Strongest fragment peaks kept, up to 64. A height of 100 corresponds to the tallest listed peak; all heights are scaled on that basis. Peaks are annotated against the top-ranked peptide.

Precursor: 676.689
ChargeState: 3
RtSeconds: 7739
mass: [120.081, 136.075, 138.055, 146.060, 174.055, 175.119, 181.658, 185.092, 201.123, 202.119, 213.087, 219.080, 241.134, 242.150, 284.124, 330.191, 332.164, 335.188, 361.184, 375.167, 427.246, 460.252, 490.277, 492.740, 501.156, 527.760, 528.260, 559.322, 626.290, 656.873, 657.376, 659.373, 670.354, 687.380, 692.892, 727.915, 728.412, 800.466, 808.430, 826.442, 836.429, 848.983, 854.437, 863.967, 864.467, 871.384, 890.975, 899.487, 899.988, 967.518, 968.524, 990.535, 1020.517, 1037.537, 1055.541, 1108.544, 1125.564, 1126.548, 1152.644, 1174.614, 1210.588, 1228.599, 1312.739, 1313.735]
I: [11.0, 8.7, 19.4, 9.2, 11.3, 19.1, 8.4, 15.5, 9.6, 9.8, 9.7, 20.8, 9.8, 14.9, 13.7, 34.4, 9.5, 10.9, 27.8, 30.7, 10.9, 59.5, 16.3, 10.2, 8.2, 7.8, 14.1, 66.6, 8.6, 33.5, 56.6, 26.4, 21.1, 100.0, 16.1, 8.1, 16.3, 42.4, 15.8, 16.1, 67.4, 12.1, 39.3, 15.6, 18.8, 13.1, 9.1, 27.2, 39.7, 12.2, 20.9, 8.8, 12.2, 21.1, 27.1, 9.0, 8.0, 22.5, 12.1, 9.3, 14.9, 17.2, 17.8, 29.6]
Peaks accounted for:
* 175.119 = y1
* 361.184 = y3
* 460.252 = y4
* 559.322 = y5
* 687.380 = y6
* 800.466 = y7
* 990.535 = y8
* 1174.614 = y10
* 692.892 = y12++
* 863.967 = y15++
* 899.487 = y16++
* 854.437 = b8
* 1228.599 = b11
* 670.354 = y6-NH3
* 335.188 = y6-H2O++
* 826.442 = y14-H2O++
* 890.975 = y16-NH3++
* 213.087 = b2-H2O
* 284.124 = b3-H2O
* 626.290 = b6-H2O
* 836.429 = b8-H2O
* 1020.517 = b10-H2O
* 1210.588 = b11-H2O
* 185.092 = PS internal
* 242.150 = LQ internal
* 375.167 = PSW(+3.99) internal
* 864.467 = y15++ isotope
* 899.988 = y16++ isotope
First choice: ETAGERPIPSW(+3.99)LQVVGER
Assignment confidence: 90%
Modifications: oxidation to kynurenine on W11; Molecular formula: C88H142N26O29; Bond coverage: 11 of 17; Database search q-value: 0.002; From protein: Small ribosomal subunit protein uS4 (rpsD, P9WH35); Taxon: Mycobacterium tuberculosis; Precursor neutral mass: 2027.045 Da; Residues whose order the peaks leave open: E1-T2, G4-R6, P7-I8, P9-S10, G16-E17

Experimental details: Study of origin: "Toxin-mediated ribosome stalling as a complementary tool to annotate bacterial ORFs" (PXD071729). The biological material was derived from Mycobacterium tuberculosis H37Rv. Cleavage enzyme: trypsin. The data come from Orbitrap Eclipse.